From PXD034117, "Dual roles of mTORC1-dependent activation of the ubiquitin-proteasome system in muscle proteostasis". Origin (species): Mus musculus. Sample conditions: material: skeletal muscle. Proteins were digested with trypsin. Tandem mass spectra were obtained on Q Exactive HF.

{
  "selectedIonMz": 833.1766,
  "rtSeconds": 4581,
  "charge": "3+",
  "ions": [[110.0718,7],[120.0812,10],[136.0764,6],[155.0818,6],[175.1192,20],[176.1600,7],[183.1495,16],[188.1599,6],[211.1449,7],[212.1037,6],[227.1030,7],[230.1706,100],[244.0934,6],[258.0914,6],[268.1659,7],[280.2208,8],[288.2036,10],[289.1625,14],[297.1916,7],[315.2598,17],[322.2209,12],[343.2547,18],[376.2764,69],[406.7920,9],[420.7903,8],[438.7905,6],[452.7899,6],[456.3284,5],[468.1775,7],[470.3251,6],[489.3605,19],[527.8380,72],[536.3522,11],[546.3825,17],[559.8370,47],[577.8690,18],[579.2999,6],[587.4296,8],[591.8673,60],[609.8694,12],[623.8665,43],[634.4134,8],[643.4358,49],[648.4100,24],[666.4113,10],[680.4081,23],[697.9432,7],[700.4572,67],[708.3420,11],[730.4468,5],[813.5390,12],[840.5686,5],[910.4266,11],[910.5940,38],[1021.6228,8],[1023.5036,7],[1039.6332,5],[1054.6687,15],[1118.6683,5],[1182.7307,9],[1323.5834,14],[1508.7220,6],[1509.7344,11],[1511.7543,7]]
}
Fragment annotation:
230.1706  cleaved tag
376.2764  y1+
700.4572  y5+
643.4358  y4+
559.8370  b6++
623.8665  b7++
910.5940  y7+
680.4081  b8++
489.3605  y2+
546.3825  y3+
1054.6687  b6-CH4SO+
813.5390  y6+
322.2209  y4++
1182.7307  b7-CH4SO+
587.4296  b1+
1021.6228  y8-H2O+
268.1659  int. PLG
212.1037  int. GPG
452.7899  b4++
840.5686  b4-CH4SO+
1039.6332  y8+
1118.6683  b6+
Rank 1: [TMT6plex]-K[TMT6plex]M[Oxidation]GLVDQLVEPLGPGIK[TMT6plex] [confident]
Monoisotopic mass: 2496.4958 Da
Matched intensity: 52%
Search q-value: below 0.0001
Protein's organism: Mus musculus
Measured neutral mass: 2496.508 Da